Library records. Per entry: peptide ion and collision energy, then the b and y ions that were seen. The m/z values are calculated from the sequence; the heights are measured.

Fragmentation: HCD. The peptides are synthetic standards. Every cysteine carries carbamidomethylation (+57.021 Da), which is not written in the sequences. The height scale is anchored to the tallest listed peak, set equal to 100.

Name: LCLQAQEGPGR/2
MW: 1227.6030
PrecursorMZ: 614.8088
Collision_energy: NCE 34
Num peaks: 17
175.12 36 y1
232.14 5 y2
274.12 100 b2
329.19 19 y3
386.21 40 y4
387.21 20 b3
421.71 5 y8^2
478.25 9 y9^2
515.26 30 y5
515.26 30 b4
558.27 14 y10^2
586.30 21 b5
643.32 39 y6
714.35 74 y7
714.36 74 b6
842.41 64 y8
955.50 93 y9

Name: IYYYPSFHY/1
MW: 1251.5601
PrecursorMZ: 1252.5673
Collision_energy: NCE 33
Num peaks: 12
277.15 43 b2
319.14 65 y2
440.22 29 b3
466.21 18 y3
553.24 9 y4
603.28 3 b4
650.29 100 y5
813.36 20 y6
934.43 2 b7
976.42 7 y7
1071.49 6 b8
1139.48 3 y8

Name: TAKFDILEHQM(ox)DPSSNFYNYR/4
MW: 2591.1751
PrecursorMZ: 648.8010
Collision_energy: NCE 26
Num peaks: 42
173.09 2 b2
175.12 4 y1
301.19 2 b3
308.15 7 y4^2
338.18 9 y2
381.68 9 y5^2
395.23 1 b7^2
438.70 4 y6^2
444.22 1 b11^3
448.26 3 b4
452.23 64 y3
482.22 2 y7^2
482.56 9 b12^3
514.91 3 b13^3
528.28 2 b9^2
543.92 5 b14^3
563.28 5 b5
574.26 1 y9^2
592.31 3 b10^2
615.29 100 y4
659.97 13 b17^3
665.83 8 b11^2
676.37 6 b6
714.33 3 b18^3
723.34 85 b12^2
762.36 41 y5
771.87 8 b13^2
789.45 3 b7
807.37 7 y19^3
815.38 29 b14^2
858.90 9 b15^2
876.40 18 y6
915.92 38 b16^2
918.49 3 b8
963.43 11 y7
989.45 6 b17^2
1050.46 2 y8
1055.55 1 b9
1146.50 2 y18^2
1183.61 1 b10
1330.65 2 b11
1445.67 3 b12

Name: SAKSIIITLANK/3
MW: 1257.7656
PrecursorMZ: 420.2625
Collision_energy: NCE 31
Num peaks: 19
131.08 5 y2^2
147.11 17 y1
159.08 4 b2
223.14 2 y4^2
261.16 40 y2
273.67 4 y5^2
287.17 7 b3
330.21 2 y6^2
332.19 61 y3
374.20 10 b4
407.76 2 b8^2
445.28 44 y4
487.29 63 b5
546.32 100 y5
600.37 74 b6
659.41 33 y6
713.46 5 b7
772.49 1 y7
814.50 2 b8

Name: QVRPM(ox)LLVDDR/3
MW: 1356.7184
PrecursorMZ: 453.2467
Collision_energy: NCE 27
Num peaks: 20
175.12 24 y1
228.13 2 b2
252.62 5 y4^2
290.15 75 y2
309.17 3 y5^2
314.67 6 b5^2
371.21 5 b6^2
384.24 1 b3
405.17 37 y3
427.75 2 b7^2
487.75 3 y8^2
504.24 100 y4
534.80 1 b9^2
565.80 21 y9^2
615.34 12 y10^2
617.33 31 y5
628.32 8 b5
730.41 8 y6
741.41 17 b6
854.49 3 b7

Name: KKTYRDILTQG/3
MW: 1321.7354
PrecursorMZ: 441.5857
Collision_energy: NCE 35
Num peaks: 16
129.10 77 b2^2
204.10 10 y2
257.20 11 b2
305.15 2 y3
339.21 1 b5^2
358.24 2 b3
396.72 41 b6^2
418.23 1 y4
453.26 73 b7^2
509.81 100 b8^2
560.33 53 b9^2
624.36 3 b10^2
677.41 1 b5
792.44 6 b6
905.52 8 b7
1018.60 4 b8

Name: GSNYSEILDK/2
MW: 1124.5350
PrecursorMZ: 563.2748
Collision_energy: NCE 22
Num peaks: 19
145.06 12 b2
147.11 7 y1
259.10 17 b3
262.14 23 y2
375.22 20 y3
422.17 20 b4
434.23 2 y7^2
488.31 11 y4
491.25 45 y8^2
509.20 4 b5
534.76 8 y9^2
617.35 19 y5
638.24 3 b6
704.38 100 y6
751.33 5 b7
864.41 4 b8
867.45 41 y7
979.44 3 b9
981.49 18 y8

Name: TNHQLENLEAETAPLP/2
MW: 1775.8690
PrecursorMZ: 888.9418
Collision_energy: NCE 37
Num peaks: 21
116.07 100 y1
229.15 32 y2
326.21 46 y3
353.16 55 b3
397.24 7 y4
475.74 27 b8^2
481.22 97 b4
540.26 28 b9^2
575.78 10 b10^2
594.30 63 b5
640.30 3 b11^2
690.82 3 b12^2
723.34 69 b6
726.34 3 b13^2
837.38 83 b7
950.47 84 b8
1079.51 81 b9
1150.55 32 b10
1279.59 13 b11
1380.64 8 b12
1451.68 8 b13

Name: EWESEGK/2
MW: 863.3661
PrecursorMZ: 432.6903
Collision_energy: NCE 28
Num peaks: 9
147.11 57 y1
204.13 52 y2
275.13 4 y5^2
316.13 3 b2
333.18 16 y3
368.17 5 y6^2
420.21 100 y4
549.25 94 y5
735.33 5 y6

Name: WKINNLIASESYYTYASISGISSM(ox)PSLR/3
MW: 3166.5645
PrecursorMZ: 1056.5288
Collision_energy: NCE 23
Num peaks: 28
175.12 11 y1
288.20 4 y2
315.18 5 b2
472.29 51 y4
619.32 13 y5
706.36 15 y6
769.44 8 b6
793.39 49 y7
793.40 49 y15^2
882.52 8 b7
906.47 17 y8
923.95 6 b15^2
953.56 6 b8
956.46 4 y17^2
959.47 6 b16^2
963.49 66 y9
1002.99 11 b17^2
1040.59 6 b9
1050.52 100 y10
1059.53 7 b18^2
1103.05 5 b19^2
1163.61 14 y11
1169.63 5 b10
1250.64 21 y12
1321.68 20 y13
1484.74 6 y14
1582.79 6 b13
1585.79 5 y15

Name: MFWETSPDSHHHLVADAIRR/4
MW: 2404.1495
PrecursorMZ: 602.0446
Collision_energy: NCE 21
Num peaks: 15
258.17 5 y4^2
279.12 28 b2
465.20 7 b3
471.26 5 y12^3
541.95 16 y14^3
570.96 21 y15^3
594.24 8 b4
604.65 38 y16^3
647.66 38 y17^3
709.69 100 y18^3
758.71 17 y19^3
812.43 11 y14^2
855.94 4 y15^2
906.47 9 y16^2
970.99 2 y17^2

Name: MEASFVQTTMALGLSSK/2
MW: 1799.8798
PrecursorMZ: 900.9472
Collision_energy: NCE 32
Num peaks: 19
147.11 16 y1
234.14 11 y2
261.09 100 b2
321.18 37 y3
332.13 53 b3
419.16 17 b4
434.26 18 y4
491.28 67 y5
566.23 8 b5
604.37 41 y6
675.40 43 y7
806.44 26 y8
907.49 43 y9
1008.54 67 y10
1136.60 75 y11
1235.67 60 y12
1382.73 23 y13
1469.77 17 y14
1540.80 11 y15

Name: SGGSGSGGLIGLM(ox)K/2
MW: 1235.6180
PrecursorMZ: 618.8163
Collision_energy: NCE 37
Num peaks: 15
145.06 94 b2
147.11 50 y1
202.08 71 b3
289.11 16 b4
294.15 65 y2
346.14 12 b5
407.23 18 y3
464.25 100 y4
577.34 45 y5
660.29 5 b9
690.42 12 y6
747.44 16 y7
804.46 33 y8
891.50 18 y9
948.52 20 y10

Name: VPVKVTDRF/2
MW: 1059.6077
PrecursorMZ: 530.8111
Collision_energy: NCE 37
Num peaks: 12
166.09 27 y1
197.13 54 b2
322.19 22 y2
383.22 31 y6^2
424.29 10 b4
432.75 9 y7^2
481.28 55 y8^2
538.26 41 y4
637.33 74 y5
765.43 100 y6
864.49 57 y7
961.55 20 y8